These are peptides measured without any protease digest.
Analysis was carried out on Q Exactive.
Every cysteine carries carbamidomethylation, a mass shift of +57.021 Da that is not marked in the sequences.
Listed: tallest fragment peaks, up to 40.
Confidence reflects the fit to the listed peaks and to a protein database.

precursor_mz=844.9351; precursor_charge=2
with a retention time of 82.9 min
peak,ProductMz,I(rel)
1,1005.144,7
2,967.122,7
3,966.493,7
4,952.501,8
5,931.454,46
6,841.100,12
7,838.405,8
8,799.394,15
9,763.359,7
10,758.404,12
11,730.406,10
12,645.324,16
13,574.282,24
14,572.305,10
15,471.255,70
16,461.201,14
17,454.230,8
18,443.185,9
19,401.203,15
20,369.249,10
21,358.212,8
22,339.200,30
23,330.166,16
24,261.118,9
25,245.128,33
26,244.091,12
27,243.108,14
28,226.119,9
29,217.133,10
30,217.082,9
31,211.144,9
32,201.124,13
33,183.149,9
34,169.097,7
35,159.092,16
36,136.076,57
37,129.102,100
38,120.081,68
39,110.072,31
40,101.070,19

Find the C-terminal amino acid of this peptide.
N (asparagine).

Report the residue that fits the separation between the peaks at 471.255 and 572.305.
Observed 101.050, residue mass 101.048, matched to threonine (T).

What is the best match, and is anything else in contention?
TDIAPFIPDFTPLQN
Probability correct: 0.90

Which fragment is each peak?
ion	m/z
y2	261.118
y4	471.255
y5	572.305
y8	931.454
b2	217.082
b3	330.166
b4	401.203
b6	645.324
b7	758.404
y2-H2O	243.108
y2-NH3	244.091
y4-NH3	454.230
int PLQ	339.200
int PFI	358.212
int PDFT	461.201
imm. Q	101.070
imm. F	120.081